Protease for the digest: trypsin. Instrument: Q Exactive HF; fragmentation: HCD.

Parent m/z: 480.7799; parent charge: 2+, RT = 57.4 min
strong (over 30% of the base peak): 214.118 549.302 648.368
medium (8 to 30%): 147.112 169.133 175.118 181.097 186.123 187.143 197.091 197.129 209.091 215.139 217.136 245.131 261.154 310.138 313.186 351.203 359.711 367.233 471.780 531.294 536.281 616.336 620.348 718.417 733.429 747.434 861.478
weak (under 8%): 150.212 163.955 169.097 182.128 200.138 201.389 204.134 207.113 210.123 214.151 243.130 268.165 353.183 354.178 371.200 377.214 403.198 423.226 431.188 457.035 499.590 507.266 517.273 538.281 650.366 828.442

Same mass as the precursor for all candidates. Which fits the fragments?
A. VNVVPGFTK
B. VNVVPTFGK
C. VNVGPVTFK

B = VNVVPTFGK. Matching b and y ions: 7 for A, 9 for B and 6 for C.

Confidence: 99%
Explained peaks:
* 147.112 = y1 +K
* 204.134 = y2 +G
* 351.203 = y3 +F
* 549.302 = y5 +PT
* 648.368 = y6 +V
* 747.434 = y7 +V
* 861.478 = y8 +N
* 214.118 = b2 +VN
* 313.186 = b3 +V
* 531.294 = y5-H2O
* 197.091 = b2-NH3
* 186.123 = a2
* 169.133 = int. VP-CO
* 197.129 = int. VP
* 403.198 = int. PTFG